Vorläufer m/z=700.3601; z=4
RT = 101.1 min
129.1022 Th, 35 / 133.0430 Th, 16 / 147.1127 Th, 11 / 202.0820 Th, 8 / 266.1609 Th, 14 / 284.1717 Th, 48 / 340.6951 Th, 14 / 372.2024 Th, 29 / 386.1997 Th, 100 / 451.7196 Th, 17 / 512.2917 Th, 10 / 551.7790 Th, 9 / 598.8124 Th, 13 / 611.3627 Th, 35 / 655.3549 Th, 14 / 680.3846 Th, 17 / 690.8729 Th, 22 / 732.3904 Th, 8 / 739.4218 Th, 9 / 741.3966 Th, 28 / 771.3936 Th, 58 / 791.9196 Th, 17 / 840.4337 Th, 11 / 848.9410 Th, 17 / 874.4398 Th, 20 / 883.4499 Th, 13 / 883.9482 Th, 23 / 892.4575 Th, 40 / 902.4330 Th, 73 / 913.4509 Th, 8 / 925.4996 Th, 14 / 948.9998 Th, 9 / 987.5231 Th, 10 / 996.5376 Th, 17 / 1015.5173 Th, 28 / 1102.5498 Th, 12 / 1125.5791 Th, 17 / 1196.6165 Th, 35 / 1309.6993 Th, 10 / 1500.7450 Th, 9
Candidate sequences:
1. [Carbamidomethyl]-VQRAVC[Carbamidomethyl]MLSNTTAIAEAWARLDHK: 0.70
Neutral mass: 2797.411 Da
Marked peaks: 129.1022 a1; 133.0430 imm(C(cam)); 147.1127 y1; 202.0820 internal SN; 266.1609 y2-H2O; 284.1717 y2; 386.1997 b6^2; 451.7196 b7^2; 512.2917 b4; 551.7790 b9^2; 598.8124 y10^2; 611.3627 b5; 655.3549 y11^2; 690.8729 y12^2; 732.3904 y13-H2O^2; 739.4218 y6; 741.3966 y13^2; 771.3936 b6; 791.9196 y14^2; 840.4337 y15-NH3^2; 848.9410 y15^2; 874.4398 a7; 883.4499 y16-H2O^2; 883.9482 y16-NH3^2; 892.4575 y16^2; 902.4330 b7; 925.4996 y7; 948.9998 y17^2; 987.5231 a8; 996.5376 y8; 1015.5173 b8; 1102.5498 b9; 1125.5791 y9; 1196.6165 y10; 1309.6993 y11

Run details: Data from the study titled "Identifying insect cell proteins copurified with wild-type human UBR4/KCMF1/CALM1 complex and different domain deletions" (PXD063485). The origin of the sample is Trichoplusia ni. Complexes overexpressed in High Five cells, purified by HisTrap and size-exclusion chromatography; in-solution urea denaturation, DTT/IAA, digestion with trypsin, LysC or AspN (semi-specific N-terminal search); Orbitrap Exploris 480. Conditions of this sample: strain: High Five cells; material: purified recombinant human UBR4/KCMF1/CALM1 complex with copurified insect proteins; extract: HisTrap affinity and size-exclusion purification. Proteolysis was carried out with trypsin. The fragmentation method was HCD, and the measurements were made on Orbitrap Exploris 480.